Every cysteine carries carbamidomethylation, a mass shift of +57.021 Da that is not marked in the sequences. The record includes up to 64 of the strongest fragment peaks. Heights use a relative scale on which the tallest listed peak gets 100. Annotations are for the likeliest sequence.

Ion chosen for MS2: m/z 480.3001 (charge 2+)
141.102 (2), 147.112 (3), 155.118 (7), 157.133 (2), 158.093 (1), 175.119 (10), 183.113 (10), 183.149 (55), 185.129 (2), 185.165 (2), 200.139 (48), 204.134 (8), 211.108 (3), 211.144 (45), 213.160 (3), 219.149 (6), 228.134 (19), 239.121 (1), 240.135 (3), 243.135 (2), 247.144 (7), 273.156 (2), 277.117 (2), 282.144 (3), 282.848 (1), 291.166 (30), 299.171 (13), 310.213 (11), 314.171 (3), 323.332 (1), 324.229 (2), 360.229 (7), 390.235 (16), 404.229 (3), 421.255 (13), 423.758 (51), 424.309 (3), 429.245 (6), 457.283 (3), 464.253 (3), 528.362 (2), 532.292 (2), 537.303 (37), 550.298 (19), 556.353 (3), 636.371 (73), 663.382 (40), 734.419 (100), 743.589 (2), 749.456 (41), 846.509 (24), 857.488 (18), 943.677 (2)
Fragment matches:
147.112 → y1
204.134 → y2
291.166 → y3
390.235 → y4
537.303 → y5
636.371 → y6
749.456 → y7
846.509 → y8
423.758 → y8^2
211.144 → b2
324.229 → b3
273.156 → y3-18
183.149 → a2
185.165 → int. LV-28
213.160 → int. LV
219.149 → int. VF-28
247.144 → int. VF
310.213 → int. PLV
360.229 → int. LVF
457.283 → int. PLVF
556.353 → int. PLVFV
Leading candidate: IPLVFVSGK [confident, 99%]
Modified residues: none
Elemental formula: C47H78N10O11
Precursor error: +0.5 ppm
Precursor neutral mass: 958.586 Da
Order not shown by the fragments: none

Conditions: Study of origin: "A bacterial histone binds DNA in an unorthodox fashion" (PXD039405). Conditions of this sample: organism: Bdellovibrio bacteriovorus; material: cells; extract: whole cell extract; method: Q Exactive, HCD, 120 min gradient. Protein digestion was performed with trypsin. Fragmented by HCD.